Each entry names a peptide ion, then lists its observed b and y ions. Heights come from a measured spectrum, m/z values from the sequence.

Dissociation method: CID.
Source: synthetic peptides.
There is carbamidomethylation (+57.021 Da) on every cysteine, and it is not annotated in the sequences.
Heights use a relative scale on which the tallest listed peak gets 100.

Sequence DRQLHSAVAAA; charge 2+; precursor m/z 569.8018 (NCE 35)
232.129 1 y3
331.198 1 y4
369.188 3 b6(2+)
400.194 3 b3
404.707 16 b7(2+)
454.241 51 b8(2+)
489.759 100 b9(2+)
512.288 7 y10(2+)
513.278 3 b4
525.278 89 b10(2+)
626.326 2 y7
650.337 8 b5
737.369 2 b6
808.406 5 b7
907.474 6 b8
978.512 1 b9

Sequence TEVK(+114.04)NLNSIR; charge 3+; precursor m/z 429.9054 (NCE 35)
175.119 1 y1
231.098 24 b2
245.143 1 y4(2+)
286.656 2 b4(2+)
288.203 3 y2
301.685 3 y5(2+)
330.166 5 b3
343.677 2 b5(2+)
358.706 3 y6(2+)
375.235 15 y3
400.219 12 b6(2+)
457.241 3 b7(2+)
479.775 11 y7(2+)
489.278 32 y4
500.757 2 b8(2+)
529.309 100 y8(2+)
572.304 2 b4
593.831 2 y9(2+)
602.362 3 y5
686.347 2 b5
716.405 2 y6

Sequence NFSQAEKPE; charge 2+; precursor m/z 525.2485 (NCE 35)
245.113 62 y2
251.629 9 y4(2+)
262.119 50 b2
349.151 9 b3
373.208 41 y3
394.693 6 y7(2+)
451.722 12 b8(2+)
468.227 15 y8(2+)
477.209 12 b4
502.251 24 y4
548.246 12 b5
573.288 38 y5
677.289 29 b6
701.346 24 y6
788.378 100 y7
805.384 44 b7

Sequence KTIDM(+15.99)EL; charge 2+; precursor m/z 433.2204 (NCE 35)
132.102 13 y1
229.634 3 b4(2+)
230.150 6 b2
261.145 8 y2
303.152 5 b5(2+)
343.234 31 b3
367.673 19 b6(2+)
408.180 21 y3
458.261 16 b4
523.207 35 y4
605.296 29 b5
636.291 6 y5
734.339 100 b6
737.339 3 y6

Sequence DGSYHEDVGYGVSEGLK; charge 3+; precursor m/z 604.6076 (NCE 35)
260.088 2 b3
317.218 9 y3
345.195 6 y7(2+)
426.727 29 y8(2+)
446.261 9 y4
452.178 7 b8(2+)
455.237 17 y9(2+)
480.688 9 b9(2+)
504.772 5 y10(2+)
533.293 55 y5
560.210 8 b5
562.220 70 b10(2+)
590.731 30 b11(2+)
626.806 11 y12(2+)
632.361 25 y6
640.265 29 b12(2+)
683.781 7 b13(2+)
689.253 100 b6
695.336 1 y13(2+)
748.302 4 b14(2+)
776.868 5 y14(2+)
804.279 4 b7
820.384 5 y15(2+)
833.355 15 b16(2+)
852.446 11 y8
903.348 14 b8
909.468 12 y9
960.369 25 b9
1123.563 4 y11
1180.454 6 b11

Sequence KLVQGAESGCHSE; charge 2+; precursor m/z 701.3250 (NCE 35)
235.092 3 y2
242.186 4 b2
341.255 14 b3
372.151 13 y3
407.227 6 b8(2+)
435.738 2 b9(2+)
469.313 5 b4
515.753 2 b10(2+)
526.335 3 b5
531.201 4 y10(2+)
532.182 5 y4
580.735 10 y11(2+)
584.282 66 b11(2+)
589.203 13 y5
597.372 11 b6
627.798 100 b12(2+)
637.278 15 y12(2+)
676.236 41 y6
726.414 20 b7
805.278 18 y7
813.446 10 b8
870.468 8 b9
876.315 12 y8
933.337 71 y9
1030.499 44 b10
1061.395 16 y10
1160.464 41 y11
1167.557 9 b11
1273.548 18 y12

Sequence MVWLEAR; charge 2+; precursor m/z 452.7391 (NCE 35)
231.116 29 b2
246.156 4 y2
337.685 12 y5(2+)
375.199 12 y3
387.219 2 y6(2+)
417.195 10 b3
488.283 14 y4
530.280 6 b4
659.322 3 b5
674.362 100 y5
773.430 6 y6

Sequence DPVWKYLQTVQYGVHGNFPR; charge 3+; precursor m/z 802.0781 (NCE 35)
312.155 18 b3
364.185 27 y6(2+)
498.235 18 b4
523.762 9 y9(2+)
587.791 9 y10(2+)
590.305 45 y5
637.325 18 y11(2+)
687.849 18 y12(2+)
727.363 55 y6
751.879 27 y13(2+)
761.390 9 b12(2+)
789.393 18 b6
808.421 9 y14(2+)
826.432 9 y7
883.453 45 y8
889.952 100 y15(2+)
907.965 18 b15(2+)
936.476 9 b16(2+)
954.000 73 y16(2+)
1046.517 82 y9
1067.031 18 b18(2+)
1096.574 9 y18(2+)
1174.575 27 y10

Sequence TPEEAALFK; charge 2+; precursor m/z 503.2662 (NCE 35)
147.113 2 y1
199.108 7 b2
294.181 10 y2
328.150 3 b3
404.216 2 y7(2+)
407.265 8 y3
452.742 100 y8(2+)
457.193 5 b4
478.302 7 y4
528.230 1 b5
549.340 11 y5
599.267 3 b6
678.382 12 y6
712.351 4 b7
807.425 23 y7
859.420 4 b8
904.477 3 y8

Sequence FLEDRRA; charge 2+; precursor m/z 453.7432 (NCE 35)
246.156 15 y2
259.146 74 y4(2+)
261.160 51 b2
323.667 12 y5(2+)
331.169 29 b5(2+)
380.209 14 y6(2+)
390.202 10 b3
402.257 100 y3
409.219 69 b6(2+)
505.229 71 b4
517.284 3 y4
646.327 4 y5
661.330 7 b5
759.411 3 y6

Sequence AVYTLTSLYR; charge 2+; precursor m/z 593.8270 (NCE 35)
171.113 2 b2
175.119 2 y1
334.176 7 b3
338.182 32 y2
435.224 13 b4
451.266 16 y3
508.774 67 y8(2+)
538.298 42 y4
548.308 34 b5
558.308 1 y9(2+)
639.346 100 y5
649.356 21 b6
736.388 5 b7
752.430 28 y6
849.472 10 b8
853.478 29 y7
1012.535 7 b9
1016.541 41 y8